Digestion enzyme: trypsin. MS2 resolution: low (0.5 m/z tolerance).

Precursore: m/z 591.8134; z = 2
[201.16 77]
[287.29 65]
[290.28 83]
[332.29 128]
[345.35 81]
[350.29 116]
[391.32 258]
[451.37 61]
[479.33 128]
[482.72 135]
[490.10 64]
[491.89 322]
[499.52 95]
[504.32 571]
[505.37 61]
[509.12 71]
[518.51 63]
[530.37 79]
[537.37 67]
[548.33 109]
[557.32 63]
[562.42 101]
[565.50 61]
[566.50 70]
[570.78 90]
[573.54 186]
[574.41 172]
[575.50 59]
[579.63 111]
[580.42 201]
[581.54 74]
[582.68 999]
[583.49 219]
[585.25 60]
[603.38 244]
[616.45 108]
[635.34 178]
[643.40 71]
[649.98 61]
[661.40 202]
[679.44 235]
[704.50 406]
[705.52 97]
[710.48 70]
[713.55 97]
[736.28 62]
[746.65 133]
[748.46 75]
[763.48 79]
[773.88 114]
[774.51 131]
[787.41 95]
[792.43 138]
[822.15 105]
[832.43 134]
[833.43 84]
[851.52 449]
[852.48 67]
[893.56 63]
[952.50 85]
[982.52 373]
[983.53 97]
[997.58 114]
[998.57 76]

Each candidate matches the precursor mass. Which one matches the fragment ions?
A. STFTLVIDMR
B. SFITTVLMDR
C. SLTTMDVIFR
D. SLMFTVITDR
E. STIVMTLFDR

Best fit: D

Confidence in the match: 0.99
Assigned peaks: b2+ = 201.16, y2+ = 290.28, b3+ = 332.29, y3+ = 391.32, a4+ = 451.37, b4+ = 479.33, y8++ = 491.89, y4+ = 504.32, y4+ M+1 = 505.37, y9++ = 548.33, b5-H2O+ = 562.42, b5+ = 580.42, b5+ M+1 = 581.54, parent-H2O++ = 582.68, y5+ = 603.38, b6-H2O+ = 661.40, b6+ = 679.44, y6+ = 704.50, y6+ M+1 = 705.52, b7-H2O+ = 774.51, b7+ = 792.43, y7+ = 851.52, y7+ M+1 = 852.48, b8+ = 893.56, y8+ = 982.52, y8+ M+1 = 983.53